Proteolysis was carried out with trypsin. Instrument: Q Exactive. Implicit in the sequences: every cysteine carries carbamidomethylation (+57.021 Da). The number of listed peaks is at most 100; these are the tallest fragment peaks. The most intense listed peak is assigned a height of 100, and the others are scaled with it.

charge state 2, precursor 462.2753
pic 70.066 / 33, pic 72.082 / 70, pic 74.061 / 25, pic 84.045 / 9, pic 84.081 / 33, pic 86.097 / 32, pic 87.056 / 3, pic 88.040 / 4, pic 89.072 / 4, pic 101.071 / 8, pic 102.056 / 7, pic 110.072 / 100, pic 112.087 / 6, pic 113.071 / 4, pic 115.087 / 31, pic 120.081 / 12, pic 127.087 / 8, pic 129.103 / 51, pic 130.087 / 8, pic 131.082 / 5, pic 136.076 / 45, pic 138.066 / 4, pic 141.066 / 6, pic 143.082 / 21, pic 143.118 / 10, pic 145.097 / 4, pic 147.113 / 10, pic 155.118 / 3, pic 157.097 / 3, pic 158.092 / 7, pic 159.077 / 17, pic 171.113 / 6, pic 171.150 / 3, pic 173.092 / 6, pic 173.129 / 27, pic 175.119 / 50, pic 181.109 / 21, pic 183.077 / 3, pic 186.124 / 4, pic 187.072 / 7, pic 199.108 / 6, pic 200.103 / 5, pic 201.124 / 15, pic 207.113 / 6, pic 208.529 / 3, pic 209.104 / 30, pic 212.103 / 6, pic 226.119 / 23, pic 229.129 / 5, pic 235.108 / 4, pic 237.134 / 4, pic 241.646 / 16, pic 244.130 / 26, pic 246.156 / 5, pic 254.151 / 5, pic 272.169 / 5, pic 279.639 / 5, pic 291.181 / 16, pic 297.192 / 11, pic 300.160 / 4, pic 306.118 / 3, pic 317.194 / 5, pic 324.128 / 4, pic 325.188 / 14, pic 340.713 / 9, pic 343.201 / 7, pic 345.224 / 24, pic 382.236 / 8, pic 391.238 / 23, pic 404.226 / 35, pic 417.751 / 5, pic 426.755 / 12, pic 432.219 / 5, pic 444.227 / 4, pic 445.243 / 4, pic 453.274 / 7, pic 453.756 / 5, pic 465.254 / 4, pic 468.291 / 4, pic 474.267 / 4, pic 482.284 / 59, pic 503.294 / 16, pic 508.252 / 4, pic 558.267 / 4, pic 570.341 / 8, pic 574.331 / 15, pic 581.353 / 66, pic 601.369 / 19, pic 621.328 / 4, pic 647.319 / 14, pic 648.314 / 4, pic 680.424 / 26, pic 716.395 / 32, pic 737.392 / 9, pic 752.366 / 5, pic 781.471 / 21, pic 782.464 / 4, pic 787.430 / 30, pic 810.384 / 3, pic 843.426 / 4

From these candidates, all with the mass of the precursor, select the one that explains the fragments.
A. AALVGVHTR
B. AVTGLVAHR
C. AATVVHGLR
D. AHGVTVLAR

AATVVHGLR (C). Matches among the b and y ions: 5 for A, 5 for B, 14 for C and 4 for D.

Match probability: 0.99
Marked peaks:
y1 175.119
y3 345.224
y4 482.284
y4++ 241.646
y5 581.353
y5++ 291.181
y6 680.424
y6++ 340.713
y7 781.471
y7++ 391.238
y8++ 426.755
b2 143.082
b3 244.130
b4 343.201
y1-NH3 158.092
y4-NH3 465.254
y7-H2O++ 382.236
y8-H2O++ 417.751
b3-H2O 226.119
b4-H2O 325.188
a2 115.087
precursor-H2O++ 453.274
internal-GL-CO 143.118
internal-AT-CO 145.097
internal-GL 171.113
internal-AT 173.092
internal-TV-CO 173.129
internal-TV 201.124
internal-VH 237.134
imm(V) 72.082
imm(T) 74.061
imm(L/I) 86.097
imm(H) 110.072
imm(R-NH3) 112.087
Probably mixed in: KAM(ox)QTAYAVSAAR/3 at m/z 461.91, with y2 246.156, y3 317.194, y4 404.226, y5 503.294, y6 574.331, b6 647.319, y7 737.392, b7 810.384